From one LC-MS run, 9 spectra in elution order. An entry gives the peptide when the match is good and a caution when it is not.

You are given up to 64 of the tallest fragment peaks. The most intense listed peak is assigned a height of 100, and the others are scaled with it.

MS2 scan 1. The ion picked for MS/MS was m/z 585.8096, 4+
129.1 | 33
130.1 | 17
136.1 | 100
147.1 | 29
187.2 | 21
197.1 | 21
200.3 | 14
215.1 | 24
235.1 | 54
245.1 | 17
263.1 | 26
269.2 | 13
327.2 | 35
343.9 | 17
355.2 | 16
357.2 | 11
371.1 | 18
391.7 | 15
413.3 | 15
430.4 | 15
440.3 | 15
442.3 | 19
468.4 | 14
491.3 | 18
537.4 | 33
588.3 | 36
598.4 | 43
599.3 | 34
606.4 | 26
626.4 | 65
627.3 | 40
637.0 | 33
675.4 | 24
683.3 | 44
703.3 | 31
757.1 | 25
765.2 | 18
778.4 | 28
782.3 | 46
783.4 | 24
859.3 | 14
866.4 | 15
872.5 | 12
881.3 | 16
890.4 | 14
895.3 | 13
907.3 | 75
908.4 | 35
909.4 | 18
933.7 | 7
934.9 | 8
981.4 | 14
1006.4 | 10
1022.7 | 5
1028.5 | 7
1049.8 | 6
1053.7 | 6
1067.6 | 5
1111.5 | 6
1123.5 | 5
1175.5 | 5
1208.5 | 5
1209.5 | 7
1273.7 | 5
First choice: RVVISAPSADAPM[Oxidation]FVVGVNHEK with an M+1 precursor 99%
Modified residues: oxidation on M13
Bonds covered: 10 of 21
Measured neutral mass: 2339.209 Da (M+1 peak)
Order not fixed by the main ion series: R1-V3, S5-A11, F14-V15, G17-V18, H20-E21
Fragment annotation:
129.1 | 33 a1 or y1-H2O
130.1 | 17 ?
136.1 | 100 ?
147.1 | 29 y1
187.2 | 21 ?
197.1 | 21 ?
200.3 | 14 ?
215.1 | 24 ?
235.1 | 54 b4++
245.1 | 17 ?
263.1 | 26 ?
269.2 | 13 ?
327.2 | 35 a3
343.9 | 17 ?
355.2 | 16 b3
357.2 | 11 ?
371.1 | 18 ?
391.7 | 15 y7++
413.3 | 15 y3
430.4 | 15 ?
440.3 | 15 a4
442.3 | 19 ?
468.4 | 14 b4
491.3 | 18 ?
537.4 | 33 b5-H2O
588.3 | 36 y10++
598.4 | 43 ?
599.3 | 34 ?
606.4 | 26 ?
626.4 | 65 y5 or b6
627.3 | 40 ?
637.0 | 33 y11++
675.4 | 24 ?
683.3 | 44 y6
703.3 | 31 ?
757.1 | 25 ?
765.2 | 18 ?
778.4 | 28 ?
782.3 | 46 y7
783.4 | 24 y7 iso1
859.3 | 14 ?
866.4 | 15 ?
872.5 | 12 ?
881.3 | 16 y8 or b9
890.4 | 14 ?
895.3 | 13 ?
907.3 | 75 b18++
908.4 | 35 ?
909.4 | 18 ?
933.7 | 7 ?
934.9 | 8 ?
981.4 | 14 ?
1006.4 | 10 ?
1022.7 | 5 ?
1028.5 | 7 y9
1049.8 | 6 b11-H2O
1053.7 | 6 ?
1067.6 | 5 b11
1111.5 | 6 ?
1123.5 | 5 ?
1175.5 | 5 y10
1208.5 | 5 ?
1209.5 | 7 ?
1273.7 | 5 ?

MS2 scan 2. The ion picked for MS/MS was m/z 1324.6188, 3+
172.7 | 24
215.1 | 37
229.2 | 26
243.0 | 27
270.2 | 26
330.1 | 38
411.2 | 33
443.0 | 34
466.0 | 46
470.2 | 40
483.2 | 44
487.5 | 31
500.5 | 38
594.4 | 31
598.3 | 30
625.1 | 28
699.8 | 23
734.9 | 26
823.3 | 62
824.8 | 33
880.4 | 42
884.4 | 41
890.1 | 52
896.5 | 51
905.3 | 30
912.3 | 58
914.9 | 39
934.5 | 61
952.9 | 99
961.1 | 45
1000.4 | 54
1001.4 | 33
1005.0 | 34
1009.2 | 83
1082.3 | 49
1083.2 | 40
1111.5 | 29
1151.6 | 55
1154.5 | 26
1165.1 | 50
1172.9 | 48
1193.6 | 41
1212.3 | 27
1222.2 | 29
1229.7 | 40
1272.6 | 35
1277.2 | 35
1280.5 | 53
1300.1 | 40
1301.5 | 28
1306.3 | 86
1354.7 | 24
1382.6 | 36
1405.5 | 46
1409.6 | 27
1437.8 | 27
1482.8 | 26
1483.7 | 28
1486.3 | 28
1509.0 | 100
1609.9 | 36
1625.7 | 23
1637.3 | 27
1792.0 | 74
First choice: AEESNKPDEPQEQPDTAAAATPAAAAEEEAAQVEITYK with an M+1 precursor 90%
Modified residues: none
Bonds covered: 12 of 37
Measured neutral mass: 3970.835 Da (M+1 peak)
Order not fixed by the main ion series: A1-E3, S4-E9, Q11-E12, P14-A19, A20-A26, E29-A31, V33-I35, T36-K38
Fragment annotation:
172.7 | 24 ?
215.1 | 37 ?
229.2 | 26 ?
243.0 | 27 ?
270.2 | 26 ?
330.1 | 38 b3
411.2 | 33 y3
443.0 | 34 ?
466.0 | 46 ?
470.2 | 40 ?
483.2 | 44 ?
487.5 | 31 ?
500.5 | 38 ?
594.4 | 31 ?
598.3 | 30 ?
625.1 | 28 ?
699.8 | 23 ?
734.9 | 26 ?
823.3 | 62 ?
824.8 | 33 ?
880.4 | 42 y7
884.4 | 41 ?
890.1 | 52 ?
896.5 | 51 ?
905.3 | 30 ?
912.3 | 58 ?
914.9 | 39 ?
934.5 | 61 ?
952.9 | 99 ?
961.1 | 45 ?
1000.4 | 54 b9
1001.4 | 33 b9 iso1
1005.0 | 34 b19++
1009.2 | 83 ?
1082.3 | 49 ?
1083.2 | 40 ?
1111.5 | 29 ?
1151.6 | 55 y10
1154.5 | 26 ?
1165.1 | 50 ?
1172.9 | 48 ?
1193.6 | 41 ?
1212.3 | 27 ?
1222.2 | 29 ?
1229.7 | 40 ?
1272.6 | 35 ?
1277.2 | 35 ?
1280.5 | 53 y11
1300.1 | 40 ?
1301.5 | 28 ?
1306.3 | 86 ?
1354.7 | 24 b12
1382.6 | 36 ?
1405.5 | 46 ?
1409.6 | 27 y12
1437.8 | 27 y28++
1482.8 | 26 b13
1483.7 | 28 b13 iso1
1486.3 | 28 y29++
1509.0 | 100 ?
1609.9 | 36 b32++
1625.7 | 23 ?
1637.3 | 27 ?
1792.0 | 74 ?

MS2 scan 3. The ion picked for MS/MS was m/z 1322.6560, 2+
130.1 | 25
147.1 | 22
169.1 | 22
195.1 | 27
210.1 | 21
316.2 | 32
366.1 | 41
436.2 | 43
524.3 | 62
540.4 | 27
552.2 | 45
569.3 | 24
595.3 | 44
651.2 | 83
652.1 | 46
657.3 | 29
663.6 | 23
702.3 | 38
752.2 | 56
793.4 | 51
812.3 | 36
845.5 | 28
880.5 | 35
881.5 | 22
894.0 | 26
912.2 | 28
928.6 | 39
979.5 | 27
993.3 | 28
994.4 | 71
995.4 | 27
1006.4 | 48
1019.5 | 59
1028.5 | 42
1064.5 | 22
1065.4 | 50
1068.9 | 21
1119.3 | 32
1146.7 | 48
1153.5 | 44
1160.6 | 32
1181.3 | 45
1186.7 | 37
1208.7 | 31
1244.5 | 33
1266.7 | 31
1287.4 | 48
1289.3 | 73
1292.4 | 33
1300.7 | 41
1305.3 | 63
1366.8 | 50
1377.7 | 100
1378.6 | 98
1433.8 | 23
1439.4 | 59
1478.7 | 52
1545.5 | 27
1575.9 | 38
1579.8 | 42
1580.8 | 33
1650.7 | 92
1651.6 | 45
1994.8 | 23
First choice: GHNGWVTQIATTPQFPDMILSSSR with an M+1 precursor 99%
Modified residues: none
Bonds covered: 11 of 23
Measured neutral mass: 2643.297 Da (M+1 peak)
Order not fixed by the main ion series: G1-H2, N3-G4, Q8-I9, P13-D17, M18-L20, S21-R24
Fragment annotation:
130.1 | 25 ?
147.1 | 22 ?
169.1 | 22 ?
195.1 | 27 b2
210.1 | 21 ?
316.2 | 32 ?
366.1 | 41 b4
436.2 | 43 y4
524.3 | 62 ?
540.4 | 27 ?
552.2 | 45 b5
569.3 | 24 ?
595.3 | 44 ?
651.2 | 83 b6
652.1 | 46 b6 iso1
657.3 | 29 ?
663.6 | 23 ?
702.3 | 38 ?
752.2 | 56 b7
793.4 | 51 y7
812.3 | 36 ?
845.5 | 28 ?
880.5 | 35 ?
881.5 | 22 ?
894.0 | 26 ?
912.2 | 28 ?
928.6 | 39 ?
979.5 | 27 ?
993.3 | 28 b9
994.4 | 71 ?
995.4 | 27 ?
1006.4 | 48 ?
1019.5 | 59 ?
1028.5 | 42 ?
1064.5 | 22 b10
1065.4 | 50 ?
1068.9 | 21 ?
1119.3 | 32 ?
1146.7 | 48 ?
1153.5 | 44 ?
1160.6 | 32 ?
1181.3 | 45 ?
1186.7 | 37 ?
1208.7 | 31 ?
1244.5 | 33 ?
1266.7 | 31 b12
1287.4 | 48 ?
1289.3 | 73 ?
1292.4 | 33 ?
1300.7 | 41 ?
1305.3 | 63 ?
1366.8 | 50 ?
1377.7 | 100 y12
1378.6 | 98 y12 iso1
1433.8 | 23 ?
1439.4 | 59 ?
1478.7 | 52 y13
1545.5 | 27 ?
1575.9 | 38 ?
1579.8 | 42 y14
1580.8 | 33 y14 iso1
1650.7 | 92 y15
1651.6 | 45 y15 iso1
1994.8 | 23 ?

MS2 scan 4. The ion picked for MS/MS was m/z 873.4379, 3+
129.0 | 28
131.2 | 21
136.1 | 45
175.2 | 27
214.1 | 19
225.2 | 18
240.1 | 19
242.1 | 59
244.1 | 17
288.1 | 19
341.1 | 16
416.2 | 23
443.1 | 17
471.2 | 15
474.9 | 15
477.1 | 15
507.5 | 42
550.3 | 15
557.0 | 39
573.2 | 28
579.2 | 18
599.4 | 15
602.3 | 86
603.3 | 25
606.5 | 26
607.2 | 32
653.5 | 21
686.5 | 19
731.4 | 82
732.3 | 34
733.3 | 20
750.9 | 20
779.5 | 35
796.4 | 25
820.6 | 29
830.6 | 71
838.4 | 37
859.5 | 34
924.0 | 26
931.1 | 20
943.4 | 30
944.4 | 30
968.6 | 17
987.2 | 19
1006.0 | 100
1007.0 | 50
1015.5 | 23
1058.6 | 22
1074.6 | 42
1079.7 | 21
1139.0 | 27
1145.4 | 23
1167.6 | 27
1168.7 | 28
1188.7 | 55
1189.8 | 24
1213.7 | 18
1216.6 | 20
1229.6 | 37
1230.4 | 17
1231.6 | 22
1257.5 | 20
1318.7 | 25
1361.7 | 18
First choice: LQVEHPVTEMITGTDLVEWQLR and an aluminium ion in place of three protons (+23.958 Da), position not fixed by the fragments 90%
Measured neutral mass: 2617.292 Da
Fragment annotation:
129.0 | 28 ?
131.2 | 21 ?
136.1 | 45 ?
175.2 | 27 y1
214.1 | 19 a2
225.2 | 18 b2-NH3
240.1 | 19 ?
242.1 | 59 b2
244.1 | 17 ?
288.1 | 19 y2
341.1 | 16 b3
416.2 | 23 y3
443.1 | 17 ?
471.2 | 15 ?
474.9 | 15 ?
477.1 | 15 ?
507.5 | 42 ?
550.3 | 15 ?
557.0 | 39 ?
573.2 | 28 ?
579.2 | 18 ?
599.4 | 15 ?
602.3 | 86 y4
603.3 | 25 y4 iso1
606.5 | 26 ?
607.2 | 32 b5
653.5 | 21 ?
686.5 | 19 b6-H2O
731.4 | 82 y5
732.3 | 34 y5 iso1
733.3 | 20 ?
750.9 | 20 ?
779.5 | 35 ?
796.4 | 25 ?
820.6 | 29 ?
830.6 | 71 y6
838.4 | 37 b15++
859.5 | 34 ?
924.0 | 26 ?
931.1 | 20 ?
943.4 | 30 y7
944.4 | 30 ?
968.6 | 17 ?
987.2 | 19 ?
1006.0 | 100 ?
1007.0 | 50 ?
1015.5 | 23 ?
1058.6 | 22 y8
1074.6 | 42 ?
1079.7 | 21 ?
1139.0 | 27 ?
1145.4 | 23 ?
1167.6 | 27 ?
1168.7 | 28 ?
1188.7 | 55 b10
1189.8 | 24 b10 iso1
1213.7 | 18 b21-H2O++
1216.6 | 20 y10
1229.6 | 37 ?
1230.4 | 17 ?
1231.6 | 22 ?
1257.5 | 20 ?
1318.7 | 25 ?
1361.7 | 18 ?

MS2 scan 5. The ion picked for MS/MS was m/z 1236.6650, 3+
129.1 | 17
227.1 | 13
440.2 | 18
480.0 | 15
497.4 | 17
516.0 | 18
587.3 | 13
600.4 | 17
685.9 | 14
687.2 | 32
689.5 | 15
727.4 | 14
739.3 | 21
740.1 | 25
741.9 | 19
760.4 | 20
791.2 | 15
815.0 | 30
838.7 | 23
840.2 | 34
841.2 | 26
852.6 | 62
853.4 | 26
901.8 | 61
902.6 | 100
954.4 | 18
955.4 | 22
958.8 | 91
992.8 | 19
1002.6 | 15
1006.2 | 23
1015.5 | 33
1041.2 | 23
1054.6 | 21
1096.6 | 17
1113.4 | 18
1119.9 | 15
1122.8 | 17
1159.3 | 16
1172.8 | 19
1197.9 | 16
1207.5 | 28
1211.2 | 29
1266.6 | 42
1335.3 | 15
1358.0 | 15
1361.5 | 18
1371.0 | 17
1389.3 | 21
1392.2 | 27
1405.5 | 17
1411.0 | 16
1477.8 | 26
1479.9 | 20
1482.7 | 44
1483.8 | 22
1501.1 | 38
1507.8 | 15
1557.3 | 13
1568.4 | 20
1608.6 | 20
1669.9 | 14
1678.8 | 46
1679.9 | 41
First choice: GVPLYRHIADLAGNPEVILPVPAFNVINGGSHAGNK with an M+1 precursor 85%
Modified residues: none
Bonds covered: 10 of 35
Measured neutral mass: 3706.973 Da (M+1 peak)
Order not fixed by the main ion series: G1-D10, L11-G13, P15-E16, P20-V21, P22-V26, I27-N28, G29-K36
Fragment annotation:
129.1 | 17 a2 or y1-H2O
227.1 | 13 ?
440.2 | 18 ?
480.0 | 15 ?
497.4 | 17 ?
516.0 | 18 ?
587.3 | 13 ?
600.4 | 17 ?
685.9 | 14 ?
687.2 | 32 ?
689.5 | 15 ?
727.4 | 14 y8
739.3 | 21 b14++
740.1 | 25 ?
741.9 | 19 y15++
760.4 | 20 ?
791.2 | 15 ?
815.0 | 30 ?
838.7 | 23 ?
840.2 | 34 y17++
841.2 | 26 ?
852.6 | 62 b16++
853.4 | 26 ?
901.8 | 61 b17++
902.6 | 100 ?
954.4 | 18 y10
955.4 | 22 ?
958.8 | 91 b18++
992.8 | 19 ?
1002.6 | 15 y20++
1006.2 | 23 b19-H2O++
1015.5 | 33 b19++
1041.2 | 23 ?
1054.6 | 21 ?
1096.6 | 17 ?
1113.4 | 18 b21++
1119.9 | 15 ?
1122.8 | 17 b10
1159.3 | 16 ?
1172.8 | 19 y23++
1197.9 | 16 ?
1207.5 | 28 ?
1211.2 | 29 ?
1266.6 | 42 ?
1335.3 | 15 ?
1358.0 | 15 ?
1361.5 | 18 ?
1371.0 | 17 ?
1389.3 | 21 ?
1392.2 | 27 ?
1405.5 | 17 ?
1411.0 | 16 ?
1477.8 | 26 b14
1479.9 | 20 ?
1482.7 | 44 y15
1483.8 | 22 y15 iso1
1501.1 | 38 ?
1507.8 | 15 ?
1557.3 | 13 ?
1568.4 | 20 ?
1608.6 | 20 ?
1669.9 | 14 ?
1678.8 | 46 y17
1679.9 | 41 y17 iso1

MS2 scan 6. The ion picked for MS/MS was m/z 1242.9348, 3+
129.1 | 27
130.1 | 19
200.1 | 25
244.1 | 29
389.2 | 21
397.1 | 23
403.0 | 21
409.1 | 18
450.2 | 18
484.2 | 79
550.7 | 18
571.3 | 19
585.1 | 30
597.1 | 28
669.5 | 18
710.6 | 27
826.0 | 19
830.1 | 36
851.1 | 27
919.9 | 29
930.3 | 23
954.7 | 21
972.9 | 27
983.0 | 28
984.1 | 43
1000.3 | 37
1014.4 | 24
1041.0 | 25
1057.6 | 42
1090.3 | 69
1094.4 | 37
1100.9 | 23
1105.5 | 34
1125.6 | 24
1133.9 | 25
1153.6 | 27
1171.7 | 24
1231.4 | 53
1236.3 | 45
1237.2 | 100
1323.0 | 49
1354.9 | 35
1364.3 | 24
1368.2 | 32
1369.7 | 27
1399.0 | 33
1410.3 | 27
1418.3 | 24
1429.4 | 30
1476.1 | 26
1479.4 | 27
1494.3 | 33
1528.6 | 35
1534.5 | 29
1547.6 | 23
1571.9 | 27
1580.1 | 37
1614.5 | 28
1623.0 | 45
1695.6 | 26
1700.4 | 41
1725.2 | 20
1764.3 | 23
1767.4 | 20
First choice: AQELDALENSHPIEVSVGHPSEVDEIFDAISYSK with an M+1 precursor 35%
Measured neutral mass: 3725.783 Da (M+1 peak)
Fragment annotation:
129.1 | 27 y1-H2O
130.1 | 19 ?
200.1 | 25 b2
244.1 | 29 ?
389.2 | 21 ?
397.1 | 23 y3
403.0 | 21 ?
409.1 | 18 ?
450.2 | 18 ?
484.2 | 79 y4
550.7 | 18 ?
571.3 | 19 ?
585.1 | 30 ?
597.1 | 28 ?
669.5 | 18 ?
710.6 | 27 ?
826.0 | 19 ?
830.1 | 36 ?
851.1 | 27 ?
919.9 | 29 ?
930.3 | 23 y8
954.7 | 21 ?
972.9 | 27 ?
983.0 | 28 ?
984.1 | 43 ?
1000.3 | 37 ?
1014.4 | 24 b19++ or b28-H2O+++
1041.0 | 25 y19++
1057.6 | 42 y29+++
1090.3 | 69 y20++
1094.4 | 37 ?
1100.9 | 23 ?
1105.5 | 34 ?
1125.6 | 24 ?
1133.9 | 25 ?
1153.6 | 27 ?
1171.7 | 24 ?
1231.4 | 53 ?
1236.3 | 45 ?
1237.2 | 100 ?
1323.0 | 49 ?
1354.9 | 35 ?
1364.3 | 24 ?
1368.2 | 32 ?
1369.7 | 27 y12-NH3
1399.0 | 33 b26++
1410.3 | 27 ?
1418.3 | 24 ?
1429.4 | 30 ?
1476.1 | 26 ?
1479.4 | 27 ?
1494.3 | 33 ?
1528.6 | 35 ?
1534.5 | 29 ?
1547.6 | 23 b14
1571.9 | 27 ?
1580.1 | 37 ?
1614.5 | 28 ?
1623.0 | 45 ?
1695.6 | 26 ?
1700.4 | 41 ?
1725.2 | 20 ?
1764.3 | 23 y32++
1767.4 | 20 ?

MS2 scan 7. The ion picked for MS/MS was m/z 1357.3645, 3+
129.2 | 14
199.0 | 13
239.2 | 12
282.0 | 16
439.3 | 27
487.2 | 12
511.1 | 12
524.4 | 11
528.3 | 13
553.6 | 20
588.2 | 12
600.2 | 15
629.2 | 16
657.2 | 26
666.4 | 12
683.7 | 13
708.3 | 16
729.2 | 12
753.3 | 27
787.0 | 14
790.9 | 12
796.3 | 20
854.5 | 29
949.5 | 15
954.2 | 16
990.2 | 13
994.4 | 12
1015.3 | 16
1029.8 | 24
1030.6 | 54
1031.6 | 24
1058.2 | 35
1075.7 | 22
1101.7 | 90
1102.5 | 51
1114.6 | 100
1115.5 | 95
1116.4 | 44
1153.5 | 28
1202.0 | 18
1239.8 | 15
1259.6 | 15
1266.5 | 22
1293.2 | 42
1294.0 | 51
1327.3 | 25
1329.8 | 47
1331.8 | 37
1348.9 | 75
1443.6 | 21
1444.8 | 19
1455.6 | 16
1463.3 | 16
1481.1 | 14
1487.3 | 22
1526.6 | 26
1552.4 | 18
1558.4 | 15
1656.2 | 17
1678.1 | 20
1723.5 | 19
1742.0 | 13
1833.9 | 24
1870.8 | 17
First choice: YGIRNSLLLAPMPTASTAQILGNNESIEPYTSNIYTR with an M+1 precursor 90%
Modified residues: none
Bonds covered: 11 of 36
Measured neutral mass: 4069.072 Da (M+1 peak)
Order not fixed by the main ion series: Y1-L9, P13-N24, S26-E28, P29-Y30, N33-I34, Y35-R37
Fragment annotation:
129.2 | 14 ?
199.0 | 13 ?
239.2 | 12 ?
282.0 | 16 ?
439.3 | 27 y3
487.2 | 12 ?
511.1 | 12 ?
524.4 | 11 ?
528.3 | 13 ?
553.6 | 20 ?
588.2 | 12 ?
600.2 | 15 b11++
629.2 | 16 ?
657.2 | 26 ?
666.4 | 12 y5
683.7 | 13 ?
708.3 | 16 ?
729.2 | 12 ?
753.3 | 27 y6
787.0 | 14 y13++
790.9 | 12 ?
796.3 | 20 ?
854.5 | 29 y7
949.5 | 15 ?
954.2 | 16 ?
990.2 | 13 ?
994.4 | 12 ?
1015.3 | 16 ?
1029.8 | 24 ?
1030.6 | 54 b9
1031.6 | 24 b9 iso1
1058.2 | 35 ?
1075.7 | 22 ?
1101.7 | 90 b10
1102.5 | 51 b10 iso1
1114.6 | 100 y9
1115.5 | 95 ?
1116.4 | 44 ?
1153.5 | 28 ?
1202.0 | 18 ?
1239.8 | 15 ?
1259.6 | 15 ?
1266.5 | 22 ?
1293.2 | 42 ?
1294.0 | 51 ?
1327.3 | 25 ?
1329.8 | 47 b12
1331.8 | 37 ?
1348.9 | 75 ?
1443.6 | 21 y12
1444.8 | 19 ?
1455.6 | 16 ?
1463.3 | 16 ?
1481.1 | 14 ?
1487.3 | 22 ?
1526.6 | 26 ?
1552.4 | 18 ?
1558.4 | 15 ?
1656.2 | 17 ?
1678.1 | 20 ?
1723.5 | 19 ?
1742.0 | 13 ?
1833.9 | 24 ?
1870.8 | 17 ?

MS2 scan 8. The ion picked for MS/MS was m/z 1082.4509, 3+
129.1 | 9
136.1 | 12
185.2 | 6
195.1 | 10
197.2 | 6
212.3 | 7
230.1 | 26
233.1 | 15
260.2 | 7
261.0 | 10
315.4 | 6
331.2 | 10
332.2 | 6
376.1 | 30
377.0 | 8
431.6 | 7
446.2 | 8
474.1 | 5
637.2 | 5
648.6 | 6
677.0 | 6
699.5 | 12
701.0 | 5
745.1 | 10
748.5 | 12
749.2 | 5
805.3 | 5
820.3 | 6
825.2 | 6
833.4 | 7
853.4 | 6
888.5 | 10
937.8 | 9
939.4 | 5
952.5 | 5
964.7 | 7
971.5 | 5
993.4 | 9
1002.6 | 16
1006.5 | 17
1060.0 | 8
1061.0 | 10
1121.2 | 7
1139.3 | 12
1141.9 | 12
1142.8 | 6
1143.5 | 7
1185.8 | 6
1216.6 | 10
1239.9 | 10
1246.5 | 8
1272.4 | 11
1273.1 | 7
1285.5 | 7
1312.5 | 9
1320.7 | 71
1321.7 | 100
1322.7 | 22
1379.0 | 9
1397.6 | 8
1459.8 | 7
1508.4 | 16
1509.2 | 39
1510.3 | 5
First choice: TQPYDPNFYDETYDYGGFTMMFDDRR with an M+1 precursor 90%
Modified residues: none
Bonds covered: 11 of 25
Measured neutral mass: 3244.331 Da (M+1 peak)
Order not fixed by the main ion series: T1-Q2, Y4-D5, N7-F8, T12-D14, Y15-D23
Fragment annotation:
129.1 | 9 ?
136.1 | 12 immonium Y
185.2 | 6 ?
195.1 | 10 ?
197.2 | 6 ?
212.3 | 7 ?
230.1 | 26 b2
233.1 | 15 ?
260.2 | 7 ?
261.0 | 10 ?
315.4 | 6 ?
331.2 | 10 y2
332.2 | 6 ?
376.1 | 30 ?
377.0 | 8 ?
431.6 | 7 ?
446.2 | 8 y3
474.1 | 5 ?
637.2 | 5 ?
648.6 | 6 ?
677.0 | 6 ?
699.5 | 12 ?
701.0 | 5 ?
745.1 | 10 ?
748.5 | 12 y12++
749.2 | 5 ?
805.3 | 5 ?
820.3 | 6 ?
825.2 | 6 ?
833.4 | 7 ?
853.4 | 6 ?
888.5 | 10 ?
937.8 | 9 y15++
939.4 | 5 ?
952.5 | 5 y7-H2O
964.7 | 7 ?
971.5 | 5 ?
993.4 | 9 y16-H2O++
1002.6 | 16 y16++
1006.5 | 17 ?
1060.0 | 8 y17++
1061.0 | 10 ?
1121.2 | 7 ?
1139.3 | 12 ?
1141.9 | 12 y18++
1142.8 | 6 ?
1143.5 | 7 ?
1185.8 | 6 ?
1216.6 | 10 ?
1239.9 | 10 ?
1246.5 | 8 ?
1272.4 | 11 y20++
1273.1 | 7 ?
1285.5 | 7 ?
1312.5 | 9 ?
1320.7 | 71 y21++
1321.7 | 100 ?
1322.7 | 22 ?
1379.0 | 9 ?
1397.6 | 8 ?
1459.8 | 7 y23++
1508.4 | 16 y24++
1509.2 | 39 ?
1510.3 | 5 ?

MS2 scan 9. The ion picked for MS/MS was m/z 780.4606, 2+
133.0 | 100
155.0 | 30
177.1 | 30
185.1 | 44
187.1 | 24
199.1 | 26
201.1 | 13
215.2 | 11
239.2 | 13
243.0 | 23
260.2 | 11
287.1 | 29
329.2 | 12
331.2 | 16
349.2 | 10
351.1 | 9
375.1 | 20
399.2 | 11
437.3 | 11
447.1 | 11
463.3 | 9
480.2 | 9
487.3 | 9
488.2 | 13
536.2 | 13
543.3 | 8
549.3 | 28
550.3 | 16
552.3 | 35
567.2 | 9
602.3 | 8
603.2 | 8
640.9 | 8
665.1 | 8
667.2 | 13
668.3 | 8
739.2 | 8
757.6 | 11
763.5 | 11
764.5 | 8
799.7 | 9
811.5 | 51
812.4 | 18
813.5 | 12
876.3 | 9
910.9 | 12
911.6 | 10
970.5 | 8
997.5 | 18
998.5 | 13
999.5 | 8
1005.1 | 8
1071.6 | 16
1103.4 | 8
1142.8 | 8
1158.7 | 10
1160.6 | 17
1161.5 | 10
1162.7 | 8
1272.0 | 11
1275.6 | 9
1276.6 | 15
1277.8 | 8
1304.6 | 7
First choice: LAVDYSVPLIIDIK with an M+1 precursor 99%
Modified residues: none
Bonds covered: 8 of 13
Measured neutral mass: 1558.907 Da (M+1 peak)
Order not fixed by the main ion series: L1-A2, S6-V7, P8-I10, I13-K14
Fragment annotation:
133.0 | 100 ?
155.0 | 30 ?
177.1 | 30 ?
185.1 | 44 b2
187.1 | 24 ?
199.1 | 26 ?
201.1 | 13 ?
215.2 | 11 ?
239.2 | 13 ?
243.0 | 23 y2-NH3
260.2 | 11 y2
287.1 | 29 ?
329.2 | 12 ?
331.2 | 16 ?
349.2 | 10 ?
351.1 | 9 ?
375.1 | 20 y3
399.2 | 11 b4
437.3 | 11 ?
447.1 | 11 ?
463.3 | 9 ?
480.2 | 9 ?
487.3 | 9 ?
488.2 | 13 y4
536.2 | 13 ?
543.3 | 8 ?
549.3 | 28 ?
550.3 | 16 ?
552.3 | 35 ?
567.2 | 9 ?
602.3 | 8 ?
603.2 | 8 ?
640.9 | 8 ?
665.1 | 8 ?
667.2 | 13 ?
668.3 | 8 ?
739.2 | 8 ?
757.6 | 11 ?
763.5 | 11 ?
764.5 | 8 ?
799.7 | 9 ?
811.5 | 51 y7
812.4 | 18 y7 iso1
813.5 | 12 ?
876.3 | 9 ?
910.9 | 12 ?
911.6 | 10 ?
970.5 | 8 ?
997.5 | 18 y9
998.5 | 13 y9 iso1
999.5 | 8 ?
1005.1 | 8 ?
1071.6 | 16 b10
1103.4 | 8 ?
1142.8 | 8 ?
1158.7 | 10 ?
1160.6 | 17 y10
1161.5 | 10 y10 iso1
1162.7 | 8 ?
1272.0 | 11 ?
1275.6 | 9 y11
1276.6 | 15 ?
1277.8 | 8 ?
1304.6 | 7 ?

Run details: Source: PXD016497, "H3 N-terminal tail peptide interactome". The origin of the sample is Xenopus laevis. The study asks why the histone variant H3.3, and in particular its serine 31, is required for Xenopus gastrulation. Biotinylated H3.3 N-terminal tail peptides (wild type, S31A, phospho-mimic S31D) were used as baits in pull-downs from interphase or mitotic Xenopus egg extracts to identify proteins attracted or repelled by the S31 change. The sample: material: egg extract; extract: biotinylated H3.3 N-terminal tail peptide pull-down, streptavidin beads. Digestion protease: trypsin. The mass spectrometer used was Orbitrap Fusion, with HCD as the fragmentation method. Low-resolution MS/MS; allow 0.5 m/z on fragment masses.